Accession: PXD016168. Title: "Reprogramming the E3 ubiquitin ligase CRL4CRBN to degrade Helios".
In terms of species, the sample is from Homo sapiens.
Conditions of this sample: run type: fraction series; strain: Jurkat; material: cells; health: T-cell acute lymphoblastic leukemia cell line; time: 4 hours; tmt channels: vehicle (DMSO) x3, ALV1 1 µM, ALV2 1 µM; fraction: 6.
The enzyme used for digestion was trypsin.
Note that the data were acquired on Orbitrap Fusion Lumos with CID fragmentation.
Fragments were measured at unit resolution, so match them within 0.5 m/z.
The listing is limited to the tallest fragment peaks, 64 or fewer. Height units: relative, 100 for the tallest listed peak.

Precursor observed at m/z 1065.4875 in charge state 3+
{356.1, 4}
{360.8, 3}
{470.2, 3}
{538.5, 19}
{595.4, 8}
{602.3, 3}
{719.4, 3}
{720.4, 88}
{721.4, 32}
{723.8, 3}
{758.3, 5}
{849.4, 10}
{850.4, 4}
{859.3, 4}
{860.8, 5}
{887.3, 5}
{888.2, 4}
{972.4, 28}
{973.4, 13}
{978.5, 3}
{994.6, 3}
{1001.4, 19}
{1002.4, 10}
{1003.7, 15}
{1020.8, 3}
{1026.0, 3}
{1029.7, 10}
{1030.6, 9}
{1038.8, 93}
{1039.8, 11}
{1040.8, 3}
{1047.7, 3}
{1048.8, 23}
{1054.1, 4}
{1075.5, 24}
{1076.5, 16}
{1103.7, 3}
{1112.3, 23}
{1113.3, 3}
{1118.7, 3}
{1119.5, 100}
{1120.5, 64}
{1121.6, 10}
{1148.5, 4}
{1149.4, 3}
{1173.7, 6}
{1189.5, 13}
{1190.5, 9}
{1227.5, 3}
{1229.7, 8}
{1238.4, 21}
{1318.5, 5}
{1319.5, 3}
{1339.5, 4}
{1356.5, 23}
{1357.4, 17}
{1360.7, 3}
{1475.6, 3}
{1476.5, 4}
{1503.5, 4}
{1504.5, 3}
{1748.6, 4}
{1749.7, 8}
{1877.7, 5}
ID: (tmt)-EEGGPC(cam)LFPGSDSWQENPEEPC(cam)SK(tmt) [very high]
Modifications: a TMT 6/10/11-plex tag on the N-terminus, carbamidomethylation on C6, carbamidomethylation on C22 and a TMT 6/10/11-plex tag on K24
Formula: C131[13C]8H206N32[15N]2O48S2
Explained intensity: 75%
Bond coverage: 13 of 23
Ion assignments: y4^2 360.8, b2-H2O 470.2, y7^2 538.5, y8^2 595.4, b4 602.3, y4 720.4, y4+i 721.4, y10^2 723.8, y5 849.4, y5+i 850.4, b6 859.3, b7 972.4, b7+i 973.4, y6 978.5, b16-H2O^2 994.6, b16^2 1003.7, y16-H2O^2 1029.7, y16^2 1038.8, y7 1075.5, y7+i 1076.5, y17^2 1112.3, b8 1119.5, b8+i 1120.5, b19^2 1173.7, y8 1189.5, y8+i 1190.5, b20^2 1238.4, y9 1318.5, y9+i 1319.5, b11 1360.7, b12 1475.6, b12+i 1476.5, b14 1748.6